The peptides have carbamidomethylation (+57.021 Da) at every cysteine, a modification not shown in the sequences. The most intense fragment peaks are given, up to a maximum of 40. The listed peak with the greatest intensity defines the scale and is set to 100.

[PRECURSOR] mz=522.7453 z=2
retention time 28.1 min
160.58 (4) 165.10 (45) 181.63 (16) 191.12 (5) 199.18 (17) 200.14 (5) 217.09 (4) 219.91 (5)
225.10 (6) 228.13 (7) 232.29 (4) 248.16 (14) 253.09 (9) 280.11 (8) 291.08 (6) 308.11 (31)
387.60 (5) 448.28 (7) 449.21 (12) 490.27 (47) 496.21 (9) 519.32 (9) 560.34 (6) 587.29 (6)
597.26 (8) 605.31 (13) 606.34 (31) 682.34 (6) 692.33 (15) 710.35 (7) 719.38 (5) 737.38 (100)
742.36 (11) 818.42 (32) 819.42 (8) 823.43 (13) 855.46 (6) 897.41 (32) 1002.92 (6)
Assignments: 248.16 -> y2, 280.11 -> a2, 308.11 -> b2, 448.28 -> y4, 449.21 -> y8++, 519.32 -> y5, 606.34 -> y6, 719.38 -> y7-H2O, 737.38 -> y7, 897.41 -> y8
Peptide candidates:
1. FCMSASLTK (confidence 0.99)
Elemental formula: C44H73N11O14S2 | Theoretical neutral mass: 1043.4780 Da | Error: -1.9 ppm | Intensity explained: 43% | Bonds covered: 6 of 8 | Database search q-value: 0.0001 | Organism: Saccharomyces cerevisiae | Stretches of unproven order: S6-L7, T8-K9

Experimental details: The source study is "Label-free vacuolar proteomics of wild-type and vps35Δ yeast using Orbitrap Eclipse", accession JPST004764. The material is from Saccharomyces cerevisiae. For digestion, trypsin was used. For these measurements the instrument was Orbitrap Eclipse and fragmentation was done by HCD.